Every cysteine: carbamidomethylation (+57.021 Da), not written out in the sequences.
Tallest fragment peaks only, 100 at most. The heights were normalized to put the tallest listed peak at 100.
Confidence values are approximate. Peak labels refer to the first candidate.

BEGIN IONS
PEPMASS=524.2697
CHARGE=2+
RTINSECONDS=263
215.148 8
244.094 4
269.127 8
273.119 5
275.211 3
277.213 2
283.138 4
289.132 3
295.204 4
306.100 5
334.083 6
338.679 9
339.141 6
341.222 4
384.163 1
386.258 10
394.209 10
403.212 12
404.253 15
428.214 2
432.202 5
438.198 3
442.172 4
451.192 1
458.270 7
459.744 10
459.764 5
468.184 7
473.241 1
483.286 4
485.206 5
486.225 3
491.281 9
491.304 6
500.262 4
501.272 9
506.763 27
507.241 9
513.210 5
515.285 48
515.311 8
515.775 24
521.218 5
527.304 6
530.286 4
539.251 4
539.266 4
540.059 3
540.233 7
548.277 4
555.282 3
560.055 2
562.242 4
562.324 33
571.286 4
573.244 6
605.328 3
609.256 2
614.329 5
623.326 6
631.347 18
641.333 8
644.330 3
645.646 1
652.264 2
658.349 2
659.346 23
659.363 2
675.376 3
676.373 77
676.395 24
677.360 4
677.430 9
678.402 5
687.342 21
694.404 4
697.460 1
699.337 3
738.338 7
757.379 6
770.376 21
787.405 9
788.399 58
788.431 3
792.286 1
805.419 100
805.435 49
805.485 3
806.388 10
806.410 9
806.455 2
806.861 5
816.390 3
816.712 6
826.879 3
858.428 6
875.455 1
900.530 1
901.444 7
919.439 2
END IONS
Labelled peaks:
mz,ion
275.211,y2
404.253,y3
491.281,y4
562.324,y5
676.373,y6
338.679,y6 2+
805.419,y7
403.212,y7 2+
459.744,y8 2+
486.225,b4
901.444,b8
658.349,y6-H2O
659.346,y6-NH3
787.405,y7-H2O
788.399,y7-NH3
394.209,y7-H2O 2+
539.251,b5-H2O
540.233,b5-NH3
Call: ELENASEKK (0.99)
Formula: C43H74N12O18
Calculated mass: 1046.5244 Da
Precursor mass error: +0.4 ppm
Bonds covered: 8 of 8
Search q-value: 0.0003
Observed mass: 1046.525 Da
Order not shown by the fragments: none

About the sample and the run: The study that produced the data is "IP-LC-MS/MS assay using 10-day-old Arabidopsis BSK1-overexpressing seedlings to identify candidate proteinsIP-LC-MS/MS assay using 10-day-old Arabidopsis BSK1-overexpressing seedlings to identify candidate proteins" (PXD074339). Organism: Arabidopsis thaliana. Sample details: material: seedlings; time: 10 days; extract: anti-GFP immunoprecipitation. The proteins underwent trypsin digestion. Measured on timsTOF Pro (CID).